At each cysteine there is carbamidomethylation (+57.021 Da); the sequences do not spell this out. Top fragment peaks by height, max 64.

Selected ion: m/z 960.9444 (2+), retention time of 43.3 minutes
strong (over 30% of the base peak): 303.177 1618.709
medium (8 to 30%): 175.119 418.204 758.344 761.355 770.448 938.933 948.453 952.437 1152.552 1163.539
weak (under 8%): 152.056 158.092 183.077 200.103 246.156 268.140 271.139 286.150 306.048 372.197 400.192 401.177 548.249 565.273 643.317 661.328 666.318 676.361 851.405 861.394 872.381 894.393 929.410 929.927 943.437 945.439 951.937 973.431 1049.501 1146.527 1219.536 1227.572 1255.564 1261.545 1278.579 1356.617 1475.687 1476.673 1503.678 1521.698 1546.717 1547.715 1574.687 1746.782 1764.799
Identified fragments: 158.092 is y1-NH3, 175.119 is y1, 183.077 is b2-NH3, 200.103 is b2, 246.156 is y2, 271.139 is b3, 286.150 is y3-NH3, 303.177 is y3, 400.192 is y4-H2O, 401.177 is y4-NH3, 418.204 is y4, 548.249 is y5-NH3, 565.273 is y5, 643.317 is b6, 666.318 is y6, 758.344 is b7, 761.355 is y15^2, 851.405 is y9, 861.394 is y17^2, 872.381 is b8, 945.439 is a9, 948.453 is y10, 951.937 is precursor-H2O^2, 952.437 is precursor-NH3^2, 973.431 is b9, 1049.501 is y11, 1146.527 is y12-NH3, 1163.539 is y12, 1227.572 is a13, 1255.564 is b13, 1261.545 is y13-NH3, 1278.579 is y13, 1356.617 is b14, 1475.687 is a15, 1503.678 is b15, 1521.698 is y15, 1618.709 is b16, 1746.782 is b18
Sequence: AQAESRDNTPGGATFN(+0.98)GAR
P(correct): 99%
Modifications: deamidation on N16
Mass error: +1.1 ppm
Bonds covered: 14 of 18
Protein match: Outer membrane porin (SPO3430, Q5LMY2)
Organism: Ruegeria pomeroyi
Neutral mass: 1919.874 Da

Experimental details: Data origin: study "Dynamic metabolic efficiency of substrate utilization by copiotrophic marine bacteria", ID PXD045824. Species in the dataset: Alteromonas macleodii and Ruegeria pomeroyi DSS-3. Sample details: strain: DSS-3; material: cells; medium: glucose + acetate. Cleavage enzyme: trypsin. Mass spectrometer: Orbitrap Fusion.